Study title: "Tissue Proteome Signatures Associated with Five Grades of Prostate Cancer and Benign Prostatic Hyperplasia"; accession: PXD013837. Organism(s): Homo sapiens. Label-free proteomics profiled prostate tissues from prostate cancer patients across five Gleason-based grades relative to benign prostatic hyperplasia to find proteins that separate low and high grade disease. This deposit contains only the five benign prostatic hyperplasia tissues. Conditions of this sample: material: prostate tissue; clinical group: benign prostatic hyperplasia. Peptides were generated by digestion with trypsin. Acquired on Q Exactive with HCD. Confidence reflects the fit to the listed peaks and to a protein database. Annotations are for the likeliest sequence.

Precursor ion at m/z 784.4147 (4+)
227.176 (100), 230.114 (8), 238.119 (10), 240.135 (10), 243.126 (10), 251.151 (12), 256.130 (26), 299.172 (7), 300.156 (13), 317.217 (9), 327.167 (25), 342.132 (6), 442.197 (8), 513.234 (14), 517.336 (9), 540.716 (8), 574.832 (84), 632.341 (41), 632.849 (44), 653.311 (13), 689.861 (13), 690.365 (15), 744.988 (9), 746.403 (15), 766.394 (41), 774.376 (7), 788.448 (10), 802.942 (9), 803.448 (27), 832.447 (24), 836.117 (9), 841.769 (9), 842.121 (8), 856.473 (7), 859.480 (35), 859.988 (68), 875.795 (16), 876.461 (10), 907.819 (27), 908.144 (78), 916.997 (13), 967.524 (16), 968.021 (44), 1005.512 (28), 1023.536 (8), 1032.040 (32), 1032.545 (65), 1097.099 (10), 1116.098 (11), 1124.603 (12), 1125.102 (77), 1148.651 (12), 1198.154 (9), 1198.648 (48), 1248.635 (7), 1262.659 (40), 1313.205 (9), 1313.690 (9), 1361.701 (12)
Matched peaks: no ion series assigned
What it could be: unknown